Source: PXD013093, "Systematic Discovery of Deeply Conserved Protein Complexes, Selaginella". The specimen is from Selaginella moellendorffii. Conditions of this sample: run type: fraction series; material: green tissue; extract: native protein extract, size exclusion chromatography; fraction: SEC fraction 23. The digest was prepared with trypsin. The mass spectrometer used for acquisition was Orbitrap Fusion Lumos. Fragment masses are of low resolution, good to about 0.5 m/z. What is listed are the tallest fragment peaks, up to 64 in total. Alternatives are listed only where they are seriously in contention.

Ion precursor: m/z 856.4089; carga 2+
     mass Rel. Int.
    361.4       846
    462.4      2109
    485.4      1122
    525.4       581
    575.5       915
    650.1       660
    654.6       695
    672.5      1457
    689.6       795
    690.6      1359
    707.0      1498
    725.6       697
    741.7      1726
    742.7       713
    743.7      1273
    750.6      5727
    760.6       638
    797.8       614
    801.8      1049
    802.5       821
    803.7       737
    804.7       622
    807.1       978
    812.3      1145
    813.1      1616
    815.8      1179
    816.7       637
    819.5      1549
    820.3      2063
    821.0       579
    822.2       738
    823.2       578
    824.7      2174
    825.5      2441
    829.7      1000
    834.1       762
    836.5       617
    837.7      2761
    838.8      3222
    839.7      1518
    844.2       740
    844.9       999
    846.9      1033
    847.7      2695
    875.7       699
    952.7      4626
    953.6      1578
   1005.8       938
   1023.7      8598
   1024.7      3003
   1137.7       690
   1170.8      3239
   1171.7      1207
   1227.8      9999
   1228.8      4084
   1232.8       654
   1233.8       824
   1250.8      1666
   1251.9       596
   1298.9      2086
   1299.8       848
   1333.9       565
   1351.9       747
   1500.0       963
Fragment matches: y2 (361.4); y3 (462.4); b6-NH3 (525.4); y4 (575.5); y11^2 (650.1); b7-NH3 or y5-H2O (672.5); b7 (689.6); y5 (690.6); y12^2 (707.0); y13-H2O^2 (741.7); b8-NH3 (743.7); y13^2 (750.6); b8 (760.6); y14^2 (807.1); y6 (837.7); precursor-H2O^2 (847.7); b9 (875.7); y7 (952.7); y7 isotope (953.6); y8 (1023.7); y8 isotope (1024.7); b11 (1137.7); y9 (1170.8); y9 isotope (1171.7); y10 (1227.8); y10 isotope (1228.8); b12-H2O (1232.8); b12-NH3 (1233.8); b12 (1250.8); b12 isotope (1251.9); y11 (1298.9); y11 isotope (1299.8); b13-H2O (1333.9); b13 (1351.9); y13 (1500.0)
Proposed peptide: VLSNAGFADM[Oxidation]DLTWR
ID confidence: almost certain, 99%
Elemental formula: C75H114N20O24S; Theoretical neutral mass: 1710.8036 Da; Precursor mass error: -0.2 ppm; Precursor neutral mass: 1710.803 Da; Order not fixed by the main ion series: W14-R15